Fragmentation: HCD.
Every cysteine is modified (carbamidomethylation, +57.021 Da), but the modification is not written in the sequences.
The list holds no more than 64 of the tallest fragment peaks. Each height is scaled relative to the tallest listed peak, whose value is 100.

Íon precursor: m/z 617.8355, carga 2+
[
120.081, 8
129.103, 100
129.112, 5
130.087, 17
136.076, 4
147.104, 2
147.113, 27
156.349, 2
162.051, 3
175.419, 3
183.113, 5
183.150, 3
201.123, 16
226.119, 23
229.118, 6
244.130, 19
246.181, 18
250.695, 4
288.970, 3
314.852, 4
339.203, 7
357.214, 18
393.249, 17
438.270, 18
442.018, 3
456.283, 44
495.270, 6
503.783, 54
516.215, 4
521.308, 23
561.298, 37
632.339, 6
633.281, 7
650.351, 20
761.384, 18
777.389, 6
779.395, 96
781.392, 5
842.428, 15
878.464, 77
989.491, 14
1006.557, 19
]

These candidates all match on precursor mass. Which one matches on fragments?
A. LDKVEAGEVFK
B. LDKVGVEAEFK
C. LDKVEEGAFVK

Candidate C, LDKVEEGAFVK.

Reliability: 99%
Labelled peaks: imm F = 120.08, y1-18 = 129.10, y1-17 = 130.09, y1 = 147.11, a2 = 201.12, b2 = 229.12, internal-DK = 244.13, y2 = 246.18, b3-18 = 339.20, b3 = 357.21, y3 = 393.25, b4-18 = 438.27, b4 = 456.28, y9-17^2 = 495.27, y9^2 = 503.78, y5 = 521.31, y10^2 = 561.30, y6-18 = 632.34, y6 = 650.35, y7-18 = 761.38, y7 = 779.40, b8 = 842.43, y8 = 878.46, b9 = 989.49, y9 = 1006.56